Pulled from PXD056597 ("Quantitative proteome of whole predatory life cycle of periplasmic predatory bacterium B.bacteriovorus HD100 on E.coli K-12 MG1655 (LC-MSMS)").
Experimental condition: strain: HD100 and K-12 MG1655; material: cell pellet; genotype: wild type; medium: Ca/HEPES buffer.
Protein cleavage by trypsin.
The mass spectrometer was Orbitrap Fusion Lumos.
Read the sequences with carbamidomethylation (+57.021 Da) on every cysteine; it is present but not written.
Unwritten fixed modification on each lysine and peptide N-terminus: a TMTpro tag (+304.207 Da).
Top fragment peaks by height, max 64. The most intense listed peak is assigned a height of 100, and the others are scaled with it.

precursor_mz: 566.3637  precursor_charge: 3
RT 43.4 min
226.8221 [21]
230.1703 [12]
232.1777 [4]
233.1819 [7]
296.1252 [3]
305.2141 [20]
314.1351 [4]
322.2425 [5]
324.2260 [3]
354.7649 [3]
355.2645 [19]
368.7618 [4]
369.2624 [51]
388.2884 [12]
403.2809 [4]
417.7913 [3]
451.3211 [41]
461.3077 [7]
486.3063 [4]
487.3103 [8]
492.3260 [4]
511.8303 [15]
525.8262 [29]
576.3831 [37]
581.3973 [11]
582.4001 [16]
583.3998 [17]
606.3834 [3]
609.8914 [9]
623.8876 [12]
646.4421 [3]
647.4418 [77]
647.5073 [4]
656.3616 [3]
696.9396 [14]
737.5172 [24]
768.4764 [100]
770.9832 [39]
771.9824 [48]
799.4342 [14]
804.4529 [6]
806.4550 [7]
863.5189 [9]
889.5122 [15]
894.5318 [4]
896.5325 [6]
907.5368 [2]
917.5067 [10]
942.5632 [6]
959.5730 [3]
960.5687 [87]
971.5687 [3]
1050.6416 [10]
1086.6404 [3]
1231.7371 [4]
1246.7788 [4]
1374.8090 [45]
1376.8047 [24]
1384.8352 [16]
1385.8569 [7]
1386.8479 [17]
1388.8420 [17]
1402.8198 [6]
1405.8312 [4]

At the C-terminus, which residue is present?
Lysine, i.e. K.

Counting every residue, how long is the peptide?
7 amino acid residues.

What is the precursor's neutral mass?
(m/z − 1.00728) × 3 = 1696.069 Da.

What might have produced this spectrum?
KPSEPVK
Probability correct: 95%

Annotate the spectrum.
296.1252  PSE-H2O internal
305.2141  intact tag
314.1351  PSE internal
324.2260  y3^2+
369.2624  b1^2+
417.7913  b2^2+
451.3211  y1
461.3077  b3^2+
525.8262  b4^2+
623.8876  b6^2+
647.4418  y3
737.5172  b1
863.5189  y5
942.5632  y6-H2O
960.5687  y6
1050.6416  b4
1246.7788  b6

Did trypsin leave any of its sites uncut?
No missed cleavages.